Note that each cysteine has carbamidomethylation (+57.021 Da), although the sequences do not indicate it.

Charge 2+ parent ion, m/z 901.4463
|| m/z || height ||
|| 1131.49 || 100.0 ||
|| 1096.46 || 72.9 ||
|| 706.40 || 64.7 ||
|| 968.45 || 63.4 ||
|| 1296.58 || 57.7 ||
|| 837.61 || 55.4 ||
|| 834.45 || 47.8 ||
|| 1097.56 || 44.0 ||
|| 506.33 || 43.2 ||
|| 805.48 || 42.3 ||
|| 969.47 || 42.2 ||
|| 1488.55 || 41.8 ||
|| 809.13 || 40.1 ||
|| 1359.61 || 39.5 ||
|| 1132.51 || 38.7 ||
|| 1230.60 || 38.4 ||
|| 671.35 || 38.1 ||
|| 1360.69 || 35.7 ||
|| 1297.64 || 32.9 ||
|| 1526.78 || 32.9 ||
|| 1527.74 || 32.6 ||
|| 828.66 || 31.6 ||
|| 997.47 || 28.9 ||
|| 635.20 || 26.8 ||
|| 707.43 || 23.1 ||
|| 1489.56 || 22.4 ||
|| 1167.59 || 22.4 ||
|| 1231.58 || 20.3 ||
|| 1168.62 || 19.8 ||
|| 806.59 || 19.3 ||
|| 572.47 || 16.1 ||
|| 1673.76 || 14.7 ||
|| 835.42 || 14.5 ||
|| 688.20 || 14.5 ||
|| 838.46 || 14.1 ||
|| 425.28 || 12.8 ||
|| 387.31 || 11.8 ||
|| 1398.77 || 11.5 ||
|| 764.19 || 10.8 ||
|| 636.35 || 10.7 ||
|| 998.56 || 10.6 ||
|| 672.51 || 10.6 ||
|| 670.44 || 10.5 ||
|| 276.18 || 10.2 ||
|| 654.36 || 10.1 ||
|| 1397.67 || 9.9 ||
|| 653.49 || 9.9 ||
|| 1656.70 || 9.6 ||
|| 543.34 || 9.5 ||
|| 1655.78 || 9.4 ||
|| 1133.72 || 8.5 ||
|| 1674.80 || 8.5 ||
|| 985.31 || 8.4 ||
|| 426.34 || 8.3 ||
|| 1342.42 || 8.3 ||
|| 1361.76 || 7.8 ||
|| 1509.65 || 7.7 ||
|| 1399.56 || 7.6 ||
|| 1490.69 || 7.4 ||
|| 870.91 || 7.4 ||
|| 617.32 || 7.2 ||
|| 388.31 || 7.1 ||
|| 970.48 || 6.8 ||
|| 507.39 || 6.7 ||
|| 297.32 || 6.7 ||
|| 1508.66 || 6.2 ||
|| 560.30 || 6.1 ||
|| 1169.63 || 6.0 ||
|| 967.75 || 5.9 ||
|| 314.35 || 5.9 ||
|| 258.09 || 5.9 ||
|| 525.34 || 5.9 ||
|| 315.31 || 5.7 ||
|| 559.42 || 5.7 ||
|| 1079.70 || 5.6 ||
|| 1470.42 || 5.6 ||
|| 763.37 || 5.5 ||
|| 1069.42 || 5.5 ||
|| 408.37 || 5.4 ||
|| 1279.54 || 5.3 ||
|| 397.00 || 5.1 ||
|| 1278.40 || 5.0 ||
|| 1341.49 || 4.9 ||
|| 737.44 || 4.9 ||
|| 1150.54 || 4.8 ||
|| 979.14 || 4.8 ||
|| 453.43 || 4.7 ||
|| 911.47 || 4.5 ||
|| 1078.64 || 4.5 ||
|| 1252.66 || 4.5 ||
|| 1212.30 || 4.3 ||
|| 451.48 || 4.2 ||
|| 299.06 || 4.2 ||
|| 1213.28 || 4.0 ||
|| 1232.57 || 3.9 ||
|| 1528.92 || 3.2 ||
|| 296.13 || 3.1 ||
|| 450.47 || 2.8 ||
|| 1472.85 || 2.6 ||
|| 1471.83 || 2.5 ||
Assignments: 276.18 = y2; 506.33 = y4; 635.20 = y5; 706.40 = y6; 805.48 = y7; 968.45 = y8; 1131.49 = y9; 1230.60 = y10; 1359.61 = y11; 1488.55 = y12; 809.13 = y13++; 1673.76 = y14; 837.61 = y14++; 572.47 = b5; 671.35 = b6; 834.45 = b7; 997.47 = b8; 1096.46 = b9; 1167.59 = b10; 1296.58 = b11; 1397.67 = b12; 1526.78 = b13; 1655.78 = b14; 258.09 = y2-H2O; 617.32 = y5-H2O; 688.20 = y6-H2O; 296.13 = b3-H2O; 297.32 = b3-NH3; 425.28 = b4-H2O; 653.49 = b6-H2O; 654.36 = b6-NH3; 1078.64 = b9-H2O; 1150.54 = b10-NH3; 1279.54 = b11-NH3; 1508.66 = b13-H2O; 1509.65 = b13-NH3; 828.66 = b14++ or y14-H2O++; 507.39 = y4 isotope; 636.35 = y5 isotope; 672.51 = b6 isotope; 707.43 = y6 isotope; 806.59 = y7 isotope; 835.42 = b7 isotope; 969.47 = y8 isotope; 998.56 = b8 isotope; 1097.56 = b9 isotope; 1132.51 = y9 isotope; 1168.62 = b10 isotope; 1231.58 = y10 isotope; 1297.64 = b11 isotope; 1360.69 = y11 isotope; 1489.56 = y12 isotope; 1527.74 = b13 isotope; 1674.80 = y14 isotope
Candidates:
  KGKEEVYYVAETEEK (confidence 0.99)
Molecular formula: C80H124N18O29
Calculated monoisotopic mass: 1800.8782 Da
Precursor mass error: -0.1 ppm
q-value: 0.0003
Protein: Replication initiation factor RepA (repA, Q84BM6)

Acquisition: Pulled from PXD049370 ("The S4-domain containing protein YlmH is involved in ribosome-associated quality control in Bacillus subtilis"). Source organism: Bacillus subtilis subsp. subtilis str. 168. Conditions of this sample: strain: 168; material: cells; medium: LB; extract: anti-FLAG affinity pull-down, in-gel tryptic digest. Digestion: trypsin. MS instrument: Q Exactive Plus. Low-resolution MS/MS; allow 0.5 m/z on fragment masses.